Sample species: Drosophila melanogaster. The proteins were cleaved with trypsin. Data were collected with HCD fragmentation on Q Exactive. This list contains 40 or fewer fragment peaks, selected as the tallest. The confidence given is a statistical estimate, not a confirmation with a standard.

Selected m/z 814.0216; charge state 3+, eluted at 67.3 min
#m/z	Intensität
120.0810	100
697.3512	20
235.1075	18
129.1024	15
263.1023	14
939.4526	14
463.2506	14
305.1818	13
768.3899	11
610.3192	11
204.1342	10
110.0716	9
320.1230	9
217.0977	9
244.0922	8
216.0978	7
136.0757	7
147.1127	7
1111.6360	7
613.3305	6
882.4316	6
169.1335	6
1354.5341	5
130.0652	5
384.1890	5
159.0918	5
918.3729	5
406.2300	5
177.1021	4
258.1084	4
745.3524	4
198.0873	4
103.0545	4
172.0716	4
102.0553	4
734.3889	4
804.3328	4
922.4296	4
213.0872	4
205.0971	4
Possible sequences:
1. FDGFEAHNFSSDFGNASFGTTGK (prob. 99%)
Mods: none; Precursor error: +1.1 ppm; From protein: Epidermal growth factor receptor pathway substrate clone 15, isoform A (Eps-15, Q9W111); Position in protein: 1185-1207; Taxon: Drosophila melanogaster; Observed mass: 2439.043 Da
Annotation: 102.0553 E immonium, 110.0716 H immonium, 120.0810 F immonium, 129.1024 y1-H2O+, 147.1127 y1+, 172.0716 int GN, 177.1021 int GF-CO, 204.1342 y2+, 205.0971 int GF, 235.1075 a2+, 263.1023 b2+, 305.1818 y3+, 320.1230 b3+, 406.2300 y4+, 463.2506 y5+, 610.3192 y6+, 697.3512 y7+, 768.3899 y8+, 804.3328 b7+, 882.4316 y9+, 918.3729 b8+, 922.4296 y10-NH3+, 939.4526 y10+, 1354.5341 b12+